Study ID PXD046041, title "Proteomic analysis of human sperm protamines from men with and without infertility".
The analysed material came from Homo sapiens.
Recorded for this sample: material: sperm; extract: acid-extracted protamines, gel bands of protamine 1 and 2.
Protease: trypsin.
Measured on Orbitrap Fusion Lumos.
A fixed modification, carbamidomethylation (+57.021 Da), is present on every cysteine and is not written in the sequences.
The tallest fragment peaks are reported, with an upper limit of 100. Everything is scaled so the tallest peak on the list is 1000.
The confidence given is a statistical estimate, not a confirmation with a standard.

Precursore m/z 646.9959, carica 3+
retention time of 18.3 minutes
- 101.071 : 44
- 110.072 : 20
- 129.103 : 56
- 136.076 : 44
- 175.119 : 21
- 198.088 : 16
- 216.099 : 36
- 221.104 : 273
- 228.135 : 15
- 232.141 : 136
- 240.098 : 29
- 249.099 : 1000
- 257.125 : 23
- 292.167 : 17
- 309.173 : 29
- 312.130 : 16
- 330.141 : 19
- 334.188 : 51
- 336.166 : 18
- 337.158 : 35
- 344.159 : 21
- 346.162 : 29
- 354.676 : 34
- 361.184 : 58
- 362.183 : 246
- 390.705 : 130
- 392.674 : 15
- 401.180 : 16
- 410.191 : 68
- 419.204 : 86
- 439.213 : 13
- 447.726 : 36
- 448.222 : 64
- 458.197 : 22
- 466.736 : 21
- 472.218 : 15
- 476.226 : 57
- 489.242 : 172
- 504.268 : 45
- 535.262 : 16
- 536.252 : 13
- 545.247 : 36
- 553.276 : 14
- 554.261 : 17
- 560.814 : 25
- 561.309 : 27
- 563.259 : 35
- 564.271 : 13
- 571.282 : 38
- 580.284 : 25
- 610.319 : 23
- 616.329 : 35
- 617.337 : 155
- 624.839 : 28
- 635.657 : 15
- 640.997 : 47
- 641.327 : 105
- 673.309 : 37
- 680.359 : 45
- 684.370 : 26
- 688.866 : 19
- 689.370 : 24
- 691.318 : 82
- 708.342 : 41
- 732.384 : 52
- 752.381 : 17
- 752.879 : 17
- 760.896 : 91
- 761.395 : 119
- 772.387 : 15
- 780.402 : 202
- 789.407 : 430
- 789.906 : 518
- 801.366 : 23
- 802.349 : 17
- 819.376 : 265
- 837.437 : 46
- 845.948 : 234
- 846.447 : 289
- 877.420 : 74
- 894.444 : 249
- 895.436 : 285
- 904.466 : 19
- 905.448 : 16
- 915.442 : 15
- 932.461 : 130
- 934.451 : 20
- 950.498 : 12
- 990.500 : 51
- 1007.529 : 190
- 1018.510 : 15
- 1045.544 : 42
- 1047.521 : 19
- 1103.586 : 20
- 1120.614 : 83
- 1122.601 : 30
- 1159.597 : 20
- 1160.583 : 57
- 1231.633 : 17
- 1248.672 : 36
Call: [Gln->pyro-Glu]-QHLGGSQQLLNYKQEGR (99%)
Modifications: cyclisation to pyroglutamate on the N-terminus
Calculated mass: 1937.9708 Da
Matched intensity: 87%
Cleavages seen: 15 of 16
Source protein: Semenogelin-2 (SEMG2, Q02383)
Position in protein: 98-114
Protein's organism: Homo sapiens
Observed mass: 1937.966 Da
Order taken from the database: Q1-H2
Peak assignments:
b_2 249.099
b_14²⁺ 789.906
y_14²⁺ 789.407
y_15²⁺ iso1 846.447
a_2 221.104
b_8 819.376
y_7 894.444
b_3 362.183
y_15²⁺ 845.948
y_6 780.402
y_8 1007.529
y_4 489.242
y_5 617.337
y_2 232.141
b_9 932.461
y_6²⁺ 390.705
y_13²⁺ iso1 761.395
parent-NH3³⁺ 641.327
y_13²⁺ 760.896
b_4 419.204
y_9 1120.614
b_7 691.318
y_7-NH3 877.420
b_8²⁺ 410.191
y_3 361.184
b_5 476.226
y_12²⁺ 732.384
y_8-NH3 990.500
a_3 334.188
parent-H2O³⁺ 640.997
y_15-NH3²⁺ 837.437
y_8²⁺ 504.268
y_11-NH3²⁺ 680.359
immonium Q 101.071
immonium Y 136.076
b_10 1045.544
b_7-H2O 673.309
internal SQ 216.099
y_7²⁺ 447.726
b_6-H2O 545.247
y_10 1248.672
b_6 563.259
b_7-H2O²⁺ 337.158
y_10-NH3²⁺ 616.329
b_7²⁺ 346.162
y_5²⁺ 309.173
y_10²⁺ 624.839
y_9²⁺ 560.814
y_11²⁺ iso1 689.370
internal QQ 257.125
b_8-H2O 801.366
y_3-NH3 344.159
y_1 175.119
b_9²⁺ 466.736
immonium H 110.072
b_11 1159.597
y_9-NH3 1103.586
y_11²⁺ 688.866
a_9 904.466
internal GGSQ 330.141
internal YK 292.167
y_13-NH3²⁺ iso1 752.879
b_8-NH3 802.349
y_13-NH3²⁺ 752.381
internal SQ-H2O 198.088
a_6 535.262
internal GSQQ 401.180
b_9-NH3 915.442
internal LN 228.135
y_4-NH3 472.218
y_7-NH3²⁺ 439.213